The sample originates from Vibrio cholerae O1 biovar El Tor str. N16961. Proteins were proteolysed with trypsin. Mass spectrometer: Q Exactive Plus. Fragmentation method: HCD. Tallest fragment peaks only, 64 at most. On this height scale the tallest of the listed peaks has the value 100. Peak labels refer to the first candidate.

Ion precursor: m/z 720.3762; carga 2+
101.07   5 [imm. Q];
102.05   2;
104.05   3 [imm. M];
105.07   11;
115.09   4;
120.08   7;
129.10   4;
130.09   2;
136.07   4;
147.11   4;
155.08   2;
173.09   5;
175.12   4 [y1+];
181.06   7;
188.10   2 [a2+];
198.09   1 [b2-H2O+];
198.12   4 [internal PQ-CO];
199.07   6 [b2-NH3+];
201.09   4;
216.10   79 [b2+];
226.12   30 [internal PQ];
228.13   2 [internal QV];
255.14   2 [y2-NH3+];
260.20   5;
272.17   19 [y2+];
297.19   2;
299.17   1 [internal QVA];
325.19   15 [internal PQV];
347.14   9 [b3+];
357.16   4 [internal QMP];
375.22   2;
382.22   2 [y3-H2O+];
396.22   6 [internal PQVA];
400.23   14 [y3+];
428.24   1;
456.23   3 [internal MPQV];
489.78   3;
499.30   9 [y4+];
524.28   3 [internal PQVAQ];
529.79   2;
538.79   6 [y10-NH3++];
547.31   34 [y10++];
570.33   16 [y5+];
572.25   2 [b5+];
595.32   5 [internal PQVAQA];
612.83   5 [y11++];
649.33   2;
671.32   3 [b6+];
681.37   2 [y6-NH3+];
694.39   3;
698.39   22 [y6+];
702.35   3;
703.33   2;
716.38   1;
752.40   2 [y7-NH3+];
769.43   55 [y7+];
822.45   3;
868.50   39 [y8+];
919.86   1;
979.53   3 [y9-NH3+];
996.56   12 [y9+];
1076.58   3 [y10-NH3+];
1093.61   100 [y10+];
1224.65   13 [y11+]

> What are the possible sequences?
SQMPQVAQAVQPR (confidence 99%)

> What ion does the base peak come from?
m/z 1093.61 = y10+; the last 10 residues (PQVAQAVQPR), charge 1+.

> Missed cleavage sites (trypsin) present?
Missed cleavages: none.

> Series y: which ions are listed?
y1, y2, y3, y4, y5, y6, y7, y8, y9, y10 and y11.

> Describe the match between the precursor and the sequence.
Against the calculated m/z of 720.3748, the error is +1.9 ppm.